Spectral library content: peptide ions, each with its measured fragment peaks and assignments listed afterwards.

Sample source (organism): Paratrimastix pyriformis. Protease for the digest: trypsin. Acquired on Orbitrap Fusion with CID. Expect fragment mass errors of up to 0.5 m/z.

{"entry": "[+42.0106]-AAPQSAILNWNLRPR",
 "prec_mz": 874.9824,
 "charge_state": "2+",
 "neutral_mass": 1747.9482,
 "MZ": [272.11, 295.20, 313.25, 366.17, 384.17, 411.20, 469.47, 479.18, 497.25, 499.27, 524.27, 550.13, 568.22, 595.17, 610.07, 626.83, 638.30, 670.04, 681.27, 682.57, 704.55, 730.57, 745.60, 753.64, 756.95, 758.58, 765.64, 774.42, 778.72, 782.84, 799.84, 809.93, 818.53, 824.41, 826.85, 834.11, 841.38, 842.56, 843.21, 852.53, 853.92, 857.12, 860.09, 863.38, 866.14, 895.38, 938.39, 939.12, 955.50, 1008.17, 1009.19, 1051.59, 1068.66, 1094.58, 1121.74, 1164.76, 1181.82, 1235.84, 1293.97, 1322.86, 1323.76, 1450.94, 1477.84, 1592.92],
 "h": [119, 125, 120, 280, 83, 82, 86, 115, 175, 78, 88, 352, 171, 85, 90, 103, 236, 81, 197, 74, 77, 83, 73, 96, 116, 83, 202, 321, 77, 822, 78, 81, 303, 305, 81, 77, 174, 125, 78, 132, 209, 85, 122, 131, 999, 79, 441, 120, 161, 104, 125, 722, 132, 103, 76, 432, 107, 239, 87, 286, 110, 77, 352, 133],
 "annotation": ["y2", "", "", "", "", "y3-NH3", "", "b5-H2O", "b5", "", "y4-NH3", "b6-H2O", "b6", "", "", "y10²⁺", "y5-NH3", "", "b7", "", "", "", "", "", "", "", "", "", "", "y13²⁺", "", "", "y14²⁺", "y6-NH3", "", "", "y6", "", "", "", "", "", "", "", "precursor-H2O²⁺", "", "", "", "y7", "", "", "y8-NH3", "y8", "b10", "", "", "y9", "", "", "", "", "y12-NH3", "b13", ""]}
Assignment confidence: very strong, 99%